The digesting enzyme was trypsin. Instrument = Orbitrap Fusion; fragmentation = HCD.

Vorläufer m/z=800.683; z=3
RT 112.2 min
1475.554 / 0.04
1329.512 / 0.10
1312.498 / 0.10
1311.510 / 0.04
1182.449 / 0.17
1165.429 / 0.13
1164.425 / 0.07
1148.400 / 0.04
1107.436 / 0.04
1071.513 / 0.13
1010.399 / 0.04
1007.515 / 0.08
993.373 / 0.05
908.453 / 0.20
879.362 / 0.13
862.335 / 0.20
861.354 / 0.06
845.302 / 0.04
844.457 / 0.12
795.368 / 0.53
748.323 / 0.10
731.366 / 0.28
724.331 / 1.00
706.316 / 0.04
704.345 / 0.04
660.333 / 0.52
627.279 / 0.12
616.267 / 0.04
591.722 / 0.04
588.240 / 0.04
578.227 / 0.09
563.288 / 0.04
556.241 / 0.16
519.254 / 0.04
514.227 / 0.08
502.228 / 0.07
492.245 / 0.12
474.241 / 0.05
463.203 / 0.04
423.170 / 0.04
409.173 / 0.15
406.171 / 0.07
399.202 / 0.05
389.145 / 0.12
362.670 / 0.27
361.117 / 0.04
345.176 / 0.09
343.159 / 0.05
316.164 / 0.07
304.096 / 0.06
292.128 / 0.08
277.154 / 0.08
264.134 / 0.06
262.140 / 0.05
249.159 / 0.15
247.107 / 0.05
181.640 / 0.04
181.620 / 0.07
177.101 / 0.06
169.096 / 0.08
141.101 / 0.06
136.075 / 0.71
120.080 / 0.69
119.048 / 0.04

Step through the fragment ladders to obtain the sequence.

The precursor m/z of 800.683 at charge 3+ translates to a neutral mass of 2399.027 Da.

The y-ion series, read from the C-terminus, with a start of 19.018 (water plus a proton):
y2 262.140: +243.122 = a mass that would fit D + K, or R + S
y3 409.173: +147.033 = M(+15.99)
y4 556.241: +147.068 = F
y5 627.279: +71.038 = A
y6 724.331: +97.052 = P
y7 795.368: +71.037 = A
y8 908.453: +113.085 = L/I
y9 1071.513: +163.060 = Y
The gap from the last y ion to the whole peptide (MH+) is 1328.52, which corresponds to unidentified residues

We read the b series from the N-terminus, starting from a proton (1.007):
b2 292.128: +291.121 = a mass that would fit Q + Y
b3 406.171: +114.043 = N
b4 519.254: +113.083 = L/I
b6 748.323: +229.069 = a mass that would fit D + N
b7 879.362: +131.039 = M
b8 1010.399: +131.037 = M
b10 1182.449: +172.050 = a mass that would fit D + G
b11 1329.512: +147.063 = F

What the steps support is (291.121 Da)NL(229.069 Da)MM(172.050 Da)FYLAPAFM[Oxidation](243.122 Da); they leave the rest open. L stands for leucine or isoleucine, which have the same mass.

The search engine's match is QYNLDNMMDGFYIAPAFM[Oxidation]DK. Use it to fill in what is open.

291.121 = QY (calculated 291.122)
229.069 = DN (calculated 229.070)
172.050 = DG (calculated 172.048)
243.122 = DK (calculated 243.122)
Its calculated mass is 2399.027 Da, and the precursor gives 2399.027.

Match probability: 99%
Identified fragments: y2 = 262.140, y3 = 409.173, y4 = 556.241, y5 = 627.279, y6 = 724.331, y6^2+ = 362.670, y7 = 795.368, y8 = 908.453, y9 = 1071.513, b2 = 292.128, b3 = 406.171, b4 = 519.254, b6 = 748.323, b7 = 879.362, b8 = 1010.399, b10 = 1182.449, b11 = 1329.512, y3-CH4SO = 345.176, y4-CH4SO = 492.245, y6-CH4SO = 660.333, y6-H2O = 706.316, y7-CH4SO = 731.366, y8-CH4SO = 844.457, y9-CH4SO = 1007.515, b3-NH3 = 389.145, b4-NH3 = 502.228, b5-H2O = 616.267, b7-H2O = 861.354, b7-NH3 = 862.335, b8-NH3 = 993.373, b10-NH3 = 1165.429, b11-H2O = 1311.510, b11-NH3 = 1312.498, b12-NH3 = 1475.554, a2 = 264.134, internal AP-CO = 141.101, internal AP = 169.096, internal YI-CO = 249.159, internal YI = 277.154, internal MDG = 304.096, internal PAF = 316.164, internal NLD = 343.159, internal DNM = 361.117, internal PAFM[Oxidation] = 463.203, internal PAFM[Oxidation]D = 578.227, Imm-F = 120.080, Imm-Y = 136.075